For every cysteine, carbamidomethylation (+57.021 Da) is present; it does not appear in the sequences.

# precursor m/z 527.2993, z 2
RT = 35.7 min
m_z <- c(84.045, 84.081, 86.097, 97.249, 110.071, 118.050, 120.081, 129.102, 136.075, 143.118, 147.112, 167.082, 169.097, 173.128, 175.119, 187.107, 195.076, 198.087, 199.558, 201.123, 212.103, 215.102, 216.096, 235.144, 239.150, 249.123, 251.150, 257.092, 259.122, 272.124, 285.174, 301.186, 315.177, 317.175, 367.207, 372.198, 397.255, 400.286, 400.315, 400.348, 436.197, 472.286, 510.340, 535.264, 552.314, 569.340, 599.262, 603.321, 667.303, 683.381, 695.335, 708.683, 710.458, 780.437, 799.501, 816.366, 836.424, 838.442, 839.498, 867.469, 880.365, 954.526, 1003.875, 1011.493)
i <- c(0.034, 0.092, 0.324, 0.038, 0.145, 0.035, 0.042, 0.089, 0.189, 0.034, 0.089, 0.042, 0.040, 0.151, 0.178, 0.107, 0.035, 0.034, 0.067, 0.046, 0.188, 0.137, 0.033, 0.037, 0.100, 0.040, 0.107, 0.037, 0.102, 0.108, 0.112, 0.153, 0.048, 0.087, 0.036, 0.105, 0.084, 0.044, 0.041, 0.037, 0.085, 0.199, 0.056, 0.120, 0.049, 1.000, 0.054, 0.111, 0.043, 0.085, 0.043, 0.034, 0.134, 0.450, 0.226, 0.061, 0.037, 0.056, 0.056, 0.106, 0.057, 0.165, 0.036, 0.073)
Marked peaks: {"86.097": "imm. L/I", "954.526": "y8", "110.071": "imm. H", "215.102": "b2", "710.458": "y6", "187.107": "a2", "84.081": "imm. K-NH3", "147.112": "y1", "129.102": "y1-H2O", "397.255": "y3", "839.498": "y7", "510.340": "y4", "84.045": "imm. E-H2O"}
Match: VDETVIHLK
Confidence: 99%
Modifications: none | Chemical formula: C47H80N12O15 | Monoisotopic mass: 1052.5866 Da | Precursor mass error: -2.4 ppm | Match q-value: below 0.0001 | Organism: Schistosoma mansoni | Observed mass: 1052.584 Da

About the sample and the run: The sample originates from Schistosoma mansoni. Sample details: material: esophageal fragment of adult worm; time: adult, 45 days after mouse infection. Protein digestion was performed with trypsin. The spectra were recorded on Q Exactive HF.